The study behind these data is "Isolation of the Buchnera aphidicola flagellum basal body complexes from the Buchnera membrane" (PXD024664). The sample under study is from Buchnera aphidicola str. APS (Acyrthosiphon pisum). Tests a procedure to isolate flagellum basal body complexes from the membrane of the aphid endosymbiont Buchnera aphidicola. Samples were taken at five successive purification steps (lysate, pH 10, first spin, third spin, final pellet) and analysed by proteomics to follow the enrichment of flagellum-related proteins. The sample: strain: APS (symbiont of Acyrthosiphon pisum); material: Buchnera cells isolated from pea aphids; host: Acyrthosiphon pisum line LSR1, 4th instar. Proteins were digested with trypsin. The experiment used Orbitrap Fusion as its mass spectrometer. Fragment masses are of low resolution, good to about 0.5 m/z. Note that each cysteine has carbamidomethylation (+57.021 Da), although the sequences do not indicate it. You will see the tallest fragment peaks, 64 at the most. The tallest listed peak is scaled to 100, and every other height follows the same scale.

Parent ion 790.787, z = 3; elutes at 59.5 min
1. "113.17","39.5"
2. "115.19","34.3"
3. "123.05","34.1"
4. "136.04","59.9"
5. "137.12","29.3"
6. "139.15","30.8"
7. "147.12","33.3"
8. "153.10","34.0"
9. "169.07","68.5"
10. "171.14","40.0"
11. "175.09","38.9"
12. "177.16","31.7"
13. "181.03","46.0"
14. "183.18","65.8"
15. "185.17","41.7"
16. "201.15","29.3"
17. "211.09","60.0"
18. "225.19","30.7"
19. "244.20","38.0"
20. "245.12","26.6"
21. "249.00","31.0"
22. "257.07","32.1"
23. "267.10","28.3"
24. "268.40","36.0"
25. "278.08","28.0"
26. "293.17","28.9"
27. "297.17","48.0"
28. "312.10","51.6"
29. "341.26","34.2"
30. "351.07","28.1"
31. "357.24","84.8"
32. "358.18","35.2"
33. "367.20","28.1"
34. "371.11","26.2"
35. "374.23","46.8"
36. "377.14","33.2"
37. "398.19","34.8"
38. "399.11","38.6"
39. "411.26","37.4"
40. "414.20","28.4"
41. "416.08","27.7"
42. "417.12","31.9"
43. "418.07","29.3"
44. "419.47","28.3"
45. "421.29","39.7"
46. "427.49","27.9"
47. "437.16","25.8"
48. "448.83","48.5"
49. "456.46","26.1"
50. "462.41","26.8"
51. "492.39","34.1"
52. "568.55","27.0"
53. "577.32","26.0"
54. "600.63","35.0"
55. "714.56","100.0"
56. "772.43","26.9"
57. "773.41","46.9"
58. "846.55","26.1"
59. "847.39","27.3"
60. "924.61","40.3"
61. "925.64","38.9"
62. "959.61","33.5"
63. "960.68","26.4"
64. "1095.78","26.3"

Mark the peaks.
136.04,imm Y
147.12,y1
357.24,y3
367.20,b6++
377.14,b3
414.20,y7++
492.39,b4
714.56,y6
772.43,b13++
846.55,b7
924.61,y8
959.61,b8

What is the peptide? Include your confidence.
DNFDKLILPIYNPIPFIPIK
Probability: 99%

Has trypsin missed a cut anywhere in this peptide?
Cleavage did not occur after K5; the total is 1.